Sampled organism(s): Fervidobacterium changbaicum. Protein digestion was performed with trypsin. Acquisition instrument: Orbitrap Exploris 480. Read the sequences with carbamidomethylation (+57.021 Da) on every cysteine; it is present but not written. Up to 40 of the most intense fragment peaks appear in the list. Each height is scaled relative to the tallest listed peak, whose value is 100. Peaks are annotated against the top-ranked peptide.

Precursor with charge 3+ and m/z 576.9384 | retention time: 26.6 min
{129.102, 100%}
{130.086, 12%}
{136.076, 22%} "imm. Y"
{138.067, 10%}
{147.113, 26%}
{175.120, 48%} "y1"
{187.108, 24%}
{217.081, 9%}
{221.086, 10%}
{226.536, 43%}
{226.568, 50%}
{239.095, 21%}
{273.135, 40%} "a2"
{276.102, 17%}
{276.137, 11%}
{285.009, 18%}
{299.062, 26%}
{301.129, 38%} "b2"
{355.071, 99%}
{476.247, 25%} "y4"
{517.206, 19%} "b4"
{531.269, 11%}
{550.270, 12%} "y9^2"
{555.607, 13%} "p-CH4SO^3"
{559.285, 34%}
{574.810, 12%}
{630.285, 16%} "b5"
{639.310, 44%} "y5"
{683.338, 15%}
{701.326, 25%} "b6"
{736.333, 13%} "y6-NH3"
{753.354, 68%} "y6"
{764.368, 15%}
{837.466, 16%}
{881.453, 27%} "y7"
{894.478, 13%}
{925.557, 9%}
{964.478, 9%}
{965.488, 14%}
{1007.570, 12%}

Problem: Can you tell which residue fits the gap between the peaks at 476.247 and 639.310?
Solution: gap=163.063; residue=tyrosine (Y); residue mass=163.063

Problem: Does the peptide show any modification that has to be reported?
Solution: Yes, specifically oxidation on M7.

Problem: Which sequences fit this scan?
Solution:
- HYTDLAM(ox)KNYSVDR, probability 99%

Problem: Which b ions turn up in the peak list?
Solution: b2, b4, b5 and b6.

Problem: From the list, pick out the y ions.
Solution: y1, y4, y5, y6, y7 and y9.

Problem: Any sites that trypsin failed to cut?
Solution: Yes, 1: after K8.

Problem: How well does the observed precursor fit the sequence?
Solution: By calculation the m/z is 576.9385, which means an error of -0.2 ppm.